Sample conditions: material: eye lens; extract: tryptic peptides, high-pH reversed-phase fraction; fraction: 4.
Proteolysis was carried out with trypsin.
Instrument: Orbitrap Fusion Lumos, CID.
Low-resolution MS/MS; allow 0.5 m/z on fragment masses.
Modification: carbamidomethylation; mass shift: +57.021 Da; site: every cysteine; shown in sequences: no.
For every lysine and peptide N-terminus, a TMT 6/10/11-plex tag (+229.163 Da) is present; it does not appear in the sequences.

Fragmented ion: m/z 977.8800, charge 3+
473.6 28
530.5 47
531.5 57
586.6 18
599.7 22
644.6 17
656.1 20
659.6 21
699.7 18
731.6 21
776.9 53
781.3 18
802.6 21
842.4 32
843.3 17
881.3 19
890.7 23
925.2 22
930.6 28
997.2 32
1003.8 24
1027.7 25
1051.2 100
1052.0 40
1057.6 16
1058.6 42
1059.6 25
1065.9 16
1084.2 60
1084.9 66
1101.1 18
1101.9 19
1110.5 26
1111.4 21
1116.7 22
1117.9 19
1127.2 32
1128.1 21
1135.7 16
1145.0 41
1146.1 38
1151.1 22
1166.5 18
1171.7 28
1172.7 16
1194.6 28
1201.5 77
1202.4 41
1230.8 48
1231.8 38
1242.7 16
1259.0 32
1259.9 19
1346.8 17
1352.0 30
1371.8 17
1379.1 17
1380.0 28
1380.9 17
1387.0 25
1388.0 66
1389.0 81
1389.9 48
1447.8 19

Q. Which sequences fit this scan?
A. WDLSAQQIAELTTELIEQTKR
Conf.: high
Competing matches: -

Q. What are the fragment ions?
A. 1201.5 [y_19^2]; 531.5 [b_2]; 1058.6 [b_7]; 1145.0 [y_18^2]; 1259.0 [y_20^2]; 1171.7 [b_8]; 930.6 [b_6]; 1059.6 [b_7 isotope]; 1003.8 [y_6]; 890.7 [y_5]; 1116.7 [y_7]; 731.6 [b_4]; 802.6 [b_5]; 1447.8 [y_10]; 881.3 [y_13^2]; 1117.9 [y_7 isotope]; 1101.1 [y_17^2]; 781.3 [y_11^2]; 1371.8 [b_10]; 644.6 [b_3]; 1346.8 [y_9]; 1065.9 [y_16^2]; 1242.7 [b_9]; 1172.7 [b_8 isotope]

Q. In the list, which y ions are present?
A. y5, y6, y7, y9, y10, y11, y13, y16, y17, y18, y19 and y20.

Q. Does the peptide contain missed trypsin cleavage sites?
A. 1, located after K20.

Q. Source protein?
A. Thimet oligopeptidase (THOP1, Q1JPJ8, Bos taurus), residues 26 to 46.